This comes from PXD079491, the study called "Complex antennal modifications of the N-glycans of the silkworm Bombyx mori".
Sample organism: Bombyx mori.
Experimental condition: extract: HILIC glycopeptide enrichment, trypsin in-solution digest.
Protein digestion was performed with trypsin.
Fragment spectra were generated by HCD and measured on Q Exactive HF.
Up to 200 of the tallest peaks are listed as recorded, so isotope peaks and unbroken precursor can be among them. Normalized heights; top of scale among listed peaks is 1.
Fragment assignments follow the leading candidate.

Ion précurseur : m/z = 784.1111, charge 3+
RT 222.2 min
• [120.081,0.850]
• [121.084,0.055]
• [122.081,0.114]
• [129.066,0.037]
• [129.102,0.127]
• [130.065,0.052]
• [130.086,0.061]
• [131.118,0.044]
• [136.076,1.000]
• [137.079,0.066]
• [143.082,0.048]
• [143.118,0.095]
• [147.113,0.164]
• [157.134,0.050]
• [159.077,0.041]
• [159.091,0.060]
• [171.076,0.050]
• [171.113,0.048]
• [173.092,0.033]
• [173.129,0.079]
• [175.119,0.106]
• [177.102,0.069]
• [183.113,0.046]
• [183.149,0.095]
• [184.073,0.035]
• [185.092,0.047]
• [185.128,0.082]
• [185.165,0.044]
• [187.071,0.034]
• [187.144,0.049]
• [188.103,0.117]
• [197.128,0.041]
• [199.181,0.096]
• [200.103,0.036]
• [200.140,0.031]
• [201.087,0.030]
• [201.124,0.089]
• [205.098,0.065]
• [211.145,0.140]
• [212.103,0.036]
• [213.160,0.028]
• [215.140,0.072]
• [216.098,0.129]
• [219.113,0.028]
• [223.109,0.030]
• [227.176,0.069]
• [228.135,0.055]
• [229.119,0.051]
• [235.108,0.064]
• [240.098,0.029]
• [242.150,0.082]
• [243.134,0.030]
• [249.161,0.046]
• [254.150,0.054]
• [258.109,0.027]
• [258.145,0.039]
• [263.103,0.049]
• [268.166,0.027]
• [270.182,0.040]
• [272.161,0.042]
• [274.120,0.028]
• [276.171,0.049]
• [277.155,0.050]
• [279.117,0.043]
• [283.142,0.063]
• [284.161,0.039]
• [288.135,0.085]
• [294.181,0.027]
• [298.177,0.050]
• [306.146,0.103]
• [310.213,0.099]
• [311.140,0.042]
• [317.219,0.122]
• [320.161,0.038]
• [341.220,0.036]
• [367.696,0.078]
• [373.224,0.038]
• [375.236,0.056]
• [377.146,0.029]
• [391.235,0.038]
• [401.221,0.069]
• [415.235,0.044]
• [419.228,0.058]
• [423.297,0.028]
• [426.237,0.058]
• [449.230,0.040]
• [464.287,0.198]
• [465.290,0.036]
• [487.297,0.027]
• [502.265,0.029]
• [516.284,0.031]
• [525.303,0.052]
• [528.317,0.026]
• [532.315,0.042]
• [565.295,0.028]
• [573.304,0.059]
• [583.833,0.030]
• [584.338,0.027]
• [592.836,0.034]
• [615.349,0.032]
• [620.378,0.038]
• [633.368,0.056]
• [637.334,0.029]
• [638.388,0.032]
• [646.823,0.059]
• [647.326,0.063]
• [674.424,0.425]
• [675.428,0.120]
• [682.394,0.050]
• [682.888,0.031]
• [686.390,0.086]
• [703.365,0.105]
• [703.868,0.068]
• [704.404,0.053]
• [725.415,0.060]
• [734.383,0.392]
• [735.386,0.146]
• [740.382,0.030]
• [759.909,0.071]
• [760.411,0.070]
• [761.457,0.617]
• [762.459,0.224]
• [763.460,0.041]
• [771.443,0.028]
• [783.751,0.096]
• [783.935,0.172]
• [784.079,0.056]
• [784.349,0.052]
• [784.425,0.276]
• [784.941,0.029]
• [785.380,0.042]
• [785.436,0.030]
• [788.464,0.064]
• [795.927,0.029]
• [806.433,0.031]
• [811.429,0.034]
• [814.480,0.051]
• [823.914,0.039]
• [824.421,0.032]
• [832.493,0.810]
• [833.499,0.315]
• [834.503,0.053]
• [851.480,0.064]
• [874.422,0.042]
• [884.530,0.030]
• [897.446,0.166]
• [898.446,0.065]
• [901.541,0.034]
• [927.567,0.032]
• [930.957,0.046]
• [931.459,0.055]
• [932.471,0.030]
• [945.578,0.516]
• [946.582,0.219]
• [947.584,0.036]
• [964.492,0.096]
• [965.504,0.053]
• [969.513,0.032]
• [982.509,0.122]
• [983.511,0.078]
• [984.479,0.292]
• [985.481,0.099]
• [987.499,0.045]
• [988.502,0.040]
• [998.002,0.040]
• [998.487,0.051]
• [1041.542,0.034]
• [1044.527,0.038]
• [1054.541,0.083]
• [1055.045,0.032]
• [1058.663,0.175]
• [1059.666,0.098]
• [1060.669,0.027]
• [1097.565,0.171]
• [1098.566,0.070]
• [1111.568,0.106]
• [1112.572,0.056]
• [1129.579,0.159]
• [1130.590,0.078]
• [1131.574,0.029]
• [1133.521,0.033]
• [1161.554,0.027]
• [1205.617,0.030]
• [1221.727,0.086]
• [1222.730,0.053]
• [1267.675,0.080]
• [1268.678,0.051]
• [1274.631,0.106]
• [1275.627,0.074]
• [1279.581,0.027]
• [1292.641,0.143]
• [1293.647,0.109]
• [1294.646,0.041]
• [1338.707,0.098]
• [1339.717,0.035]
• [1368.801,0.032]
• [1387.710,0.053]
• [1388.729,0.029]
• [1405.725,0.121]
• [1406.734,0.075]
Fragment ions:
147.113	y1
317.219	y3
464.287	y4
674.424	y6
761.457	y7
832.493	y8
945.578	y9
1058.663	y10
1221.727	y11
1368.801	y12
682.394	y18+++
205.098	b2
306.146	b3
419.228	b4
532.315	b5
633.368	b6
704.404	b7
982.509	b9
1129.579	b10
1292.641	b11
1405.725	b12
129.102	y1-H2O
130.086	y1-NH3
814.480	y8-H2O
927.567	y9-H2O
288.135	b3-H2O
401.221	b4-H2O
615.349	b6-H2O
686.390	b7-H2O
964.492	b9-H2O
1111.568	b10-H2O
1274.631	b11-H2O
1387.710	b12-H2O
177.102	a2
391.235	a4
143.118	internal-GL-CO
157.134	internal-IA-CO
159.077	internal-GT
171.113	internal-GL
173.092	internal-TA
183.149	internal-PL-CO
185.092	internal-SP
185.128	internal-IA
187.144	internal-TI-CO
197.128	internal-TI-H2O
199.181	internal-II-CO
211.145	internal-PL
215.140	internal-TI
219.113	internal-AF
227.176	internal-II
249.161	internal-YL-CO
254.150	internal-GTI-H2O
272.161	internal-GTI
277.155	internal-YL
279.117	internal-FM
298.177	internal-SPL
311.140	internal-FY
320.161	internal-TAF
415.235	internal-PLFG
528.317	internal-PLFGL
120.081	imm(F)
136.076	imm(Y)
121.084	imm(F) 13C
137.079	imm(Y) 13C
465.290	y4 13C
675.428	y6 13C
762.459	y7 13C
763.460	y7 13C2
833.499	y8 13C
834.503	y8 13C2
946.582	y9 13C
947.584	y9 13C2
965.504	b9-H2O 13C
983.511	b9 13C
1059.666	y10 13C
1060.669	y10 13C2
1112.572	b10-H2O 13C
1130.590	b10 13C
1222.730	y11 13C
1275.627	b11-H2O 13C
1293.647	b11 13C
1294.646	b11 13C2
1406.734	b12 13C
Best hit: FGTIITAFMFYLIASPLFGLK (0.99)
Modified residues: none | Theoretical neutral mass: 2349.2847 Da | Precursor error: +11.4 ppm | Explained intensity: 60% | Backbone bonds with an ion: 16 of 20 | Protein: Sugar transporter SWEET (A0A8R2DMV2) | Residues the ladder does not order: F1-G2, F8-M9, P16-L17, G19-L20